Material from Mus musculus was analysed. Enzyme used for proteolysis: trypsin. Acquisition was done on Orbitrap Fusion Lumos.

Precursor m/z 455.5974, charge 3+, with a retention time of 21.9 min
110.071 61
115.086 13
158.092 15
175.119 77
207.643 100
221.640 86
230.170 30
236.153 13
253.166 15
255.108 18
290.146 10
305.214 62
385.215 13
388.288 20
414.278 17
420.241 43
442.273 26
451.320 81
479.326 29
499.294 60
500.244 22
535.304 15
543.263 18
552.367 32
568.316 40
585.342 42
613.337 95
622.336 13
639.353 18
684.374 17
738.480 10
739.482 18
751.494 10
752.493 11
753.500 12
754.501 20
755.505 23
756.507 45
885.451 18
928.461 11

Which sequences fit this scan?
* [TMTpro]-HGNAETK[TMTpro] 0.99

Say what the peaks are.
613.337 (b3), 221.640 (b1²⁺), 451.320 (y1), 305.214 (cleaved tag), 110.071 (H immonium), 499.294 (b2), 585.342 (a3), 552.367 (y2), 442.273 (b1), 684.374 (b4), 414.278 (a1)

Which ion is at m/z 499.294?
The ion b2 gives the peak at m/z 499.294; it corresponds to the first 2 residues (HG), charge 1+.